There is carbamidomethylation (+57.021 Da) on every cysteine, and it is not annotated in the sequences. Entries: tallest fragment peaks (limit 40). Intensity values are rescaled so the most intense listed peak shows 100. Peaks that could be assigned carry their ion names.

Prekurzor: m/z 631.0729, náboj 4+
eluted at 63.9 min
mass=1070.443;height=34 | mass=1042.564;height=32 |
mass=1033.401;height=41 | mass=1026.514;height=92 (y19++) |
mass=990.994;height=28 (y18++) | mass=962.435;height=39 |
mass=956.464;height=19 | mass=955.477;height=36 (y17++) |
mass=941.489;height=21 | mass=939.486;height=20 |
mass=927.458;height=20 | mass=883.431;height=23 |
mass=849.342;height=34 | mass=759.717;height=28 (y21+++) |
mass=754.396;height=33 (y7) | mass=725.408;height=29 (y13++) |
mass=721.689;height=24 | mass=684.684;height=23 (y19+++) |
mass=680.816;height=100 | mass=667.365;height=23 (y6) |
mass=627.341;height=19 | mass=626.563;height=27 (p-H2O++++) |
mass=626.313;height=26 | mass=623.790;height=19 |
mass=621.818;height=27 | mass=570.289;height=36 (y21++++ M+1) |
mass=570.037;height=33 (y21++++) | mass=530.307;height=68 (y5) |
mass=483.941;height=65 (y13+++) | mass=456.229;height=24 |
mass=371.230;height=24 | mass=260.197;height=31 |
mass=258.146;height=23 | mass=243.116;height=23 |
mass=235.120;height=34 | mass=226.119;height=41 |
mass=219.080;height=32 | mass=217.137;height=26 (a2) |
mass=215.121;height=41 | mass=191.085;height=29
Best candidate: MLPQAATEDDIRGQLQSHGVQAR
Reliability: good, 90%
Explained intensity: 41%; Backbone bonds with an ion: 8 of 22; Protein: RNA-binding protein 10 (RBM10, P98175); Neutral mass: 2520.262 Da; Order not shown by the fragments: M1-L2, P3-Q4, T7-D10, I11-Q16, G19-R23

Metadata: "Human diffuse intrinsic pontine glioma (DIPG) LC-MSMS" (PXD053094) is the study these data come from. Biological source: Homo sapiens. Recorded for this sample: material: anti-Flag immunoprecipitate from whole-cell lysate; extract: Flag affinity pull-down, SDS-PAGE gel bands. The peptides result from digestion with trypsin. Note that the data were acquired on Q Exactive HF with HCD fragmentation.